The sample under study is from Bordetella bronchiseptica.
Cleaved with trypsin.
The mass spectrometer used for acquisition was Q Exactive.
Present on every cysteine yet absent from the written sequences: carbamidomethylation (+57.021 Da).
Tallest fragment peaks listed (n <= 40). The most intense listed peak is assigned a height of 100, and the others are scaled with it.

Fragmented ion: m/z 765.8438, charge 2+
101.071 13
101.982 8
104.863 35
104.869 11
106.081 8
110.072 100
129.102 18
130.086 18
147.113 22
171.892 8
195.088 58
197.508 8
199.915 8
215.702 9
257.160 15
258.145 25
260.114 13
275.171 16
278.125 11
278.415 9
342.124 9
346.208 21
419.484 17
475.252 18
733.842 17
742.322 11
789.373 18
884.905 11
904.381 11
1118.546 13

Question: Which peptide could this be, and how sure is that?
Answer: HGM[Oxidation]ATLDAQDEAQK - 0.99

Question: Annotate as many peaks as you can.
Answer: 147.11 y1; 275.17 y2; 346.21 y3; 475.25 y4; 789.37 y7; 195.09 b2; 342.12 b3; 742.32 b7; 129.10 y1-H2O; 130.09 y1-NH3; 257.16 y2-H2O; 258.15 y2-NH3; 278.13 b3-CH4SO; 733.84 p-CH4SO^2; 101.07 Q immonium; 110.07 H immonium

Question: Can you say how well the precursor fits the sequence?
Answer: Expected m/z 765.8463; deviation -3.2 ppm.